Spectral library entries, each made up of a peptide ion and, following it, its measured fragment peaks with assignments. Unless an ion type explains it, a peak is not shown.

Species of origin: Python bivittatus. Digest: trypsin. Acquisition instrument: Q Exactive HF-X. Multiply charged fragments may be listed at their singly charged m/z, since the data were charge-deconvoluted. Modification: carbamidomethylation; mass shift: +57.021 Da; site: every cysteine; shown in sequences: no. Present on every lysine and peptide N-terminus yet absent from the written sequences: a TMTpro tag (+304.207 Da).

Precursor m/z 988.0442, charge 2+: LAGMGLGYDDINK
136.076 32 Y immonium
305.214 352 intact tag
390.304 210 a(1)
418.299 545 b(1)
451.320 386 y(1)
461.341 25 a(2)
489.336 310 b(2)
546.358 203 b(3)
548.338 26 y(2)-NH3
565.363 329 y(2)
649.403 80 a(4)
677.398 199 b(4)
678.447 273 y(3)
734.420 239 b(5)
793.475 243 y(4)
819.509 82 a(6)
847.504 205 b(6)
904.525 124 b(7)
908.502 112 y(5)
1039.593 25 a(8)
1067.591 72 b(8)
1071.564 67 y(6)
1128.586 229 y(7)
1182.618 158 b(9)
1241.669 58 y(8)
1280.674 24 y(9)-H2O
1297.642 220 b(10)
1298.693 165 y(9)
1410.726 79 b(11)
1429.734 46 y(10)
1486.753 133 y(11)
1524.766 111 b(12)
1539.780 33 y(12)-H2O
1557.790 163 y(12)
1975.085 999 parent
Match confidence: 0.99

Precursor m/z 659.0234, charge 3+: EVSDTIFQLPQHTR
110.072 146 H immonium
120.081 459 F immonium
175.119 108 y(1)
226.118 28 internal PQ
239.114 20 internal HT
276.134 151 internal FQ
276.166 46 y(2)
305.214 43 intact tag
363.177 29 internal PQH
389.218 23 internal IFQ
396.199 51 y(3)-NH3
413.224 70 y(3)
434.257 166 b(1)
533.326 183 b(2)
541.284 56 y(4)
602.347 30 b(3)-H2O
620.357 95 b(3)
621.309 87 y(5)-NH3
638.337 999 y(5)
717.374 33 b(4)-H2O
735.384 457 b(4)
751.421 295 y(6)
808.437 55 a(5)
818.421 401 b(5)-H2O
836.432 652 b(5)
862.456 46 y(7)-NH3
879.480 107 y(7)
921.518 46 a(6)
931.505 127 b(6)-H2O
949.516 267 b(6)
1009.523 38 y(8)-NH3
1026.547 366 y(8)
1068.588 22 a(7)
1096.586 104 b(7)
1139.632 35 y(9)
1224.644 40 b(8)
Match confidence: 0.99